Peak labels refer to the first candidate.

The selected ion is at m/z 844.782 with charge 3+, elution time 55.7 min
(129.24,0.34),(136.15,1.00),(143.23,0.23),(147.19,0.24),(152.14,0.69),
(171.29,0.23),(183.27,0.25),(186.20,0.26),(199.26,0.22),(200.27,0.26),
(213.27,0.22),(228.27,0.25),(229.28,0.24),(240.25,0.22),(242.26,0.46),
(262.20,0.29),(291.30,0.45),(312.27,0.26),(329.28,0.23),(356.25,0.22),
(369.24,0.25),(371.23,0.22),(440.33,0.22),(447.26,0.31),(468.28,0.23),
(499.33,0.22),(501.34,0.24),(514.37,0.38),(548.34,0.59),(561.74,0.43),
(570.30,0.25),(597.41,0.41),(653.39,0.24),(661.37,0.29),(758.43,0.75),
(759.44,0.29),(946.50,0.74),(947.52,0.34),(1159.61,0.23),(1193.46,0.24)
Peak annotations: 136.15 immonium Y | 758.43 y8 | 946.50 y10 | 548.34 y6 | 242.26 b3 | 291.30 y3 | 947.52 y10 isotope | 447.26 y5 | 661.37 y7 | 759.44 y8 isotope | 186.20 y2-H2O or b4++ | 570.30 b6 | 1193.46 b24++ | 653.39 b7-H2O | 147.19 y1 | 1159.61 y12 | 143.23 b2 | 499.33 b5 | 371.23 b4
Interpretation: AAVEQATINLQYANVTSPITGVSGK (99%)
Calculated monoisotopic mass: 2531.3231 Da | Explained intensity: 55% | Cleavages seen: 13 of 24 | Protein's organism: Escherichia coli | Measured neutral mass: 2531.324 Da

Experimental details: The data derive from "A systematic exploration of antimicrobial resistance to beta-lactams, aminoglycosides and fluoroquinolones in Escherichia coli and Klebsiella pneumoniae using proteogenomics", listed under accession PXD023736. The sample analysed here came from Escherichia coli. The digest was prepared with trypsin. The mass spectrometer used was Orbitrap Fusion Lumos, with HCD as the fragmentation method. Expect fragment mass errors of up to 0.5 m/z.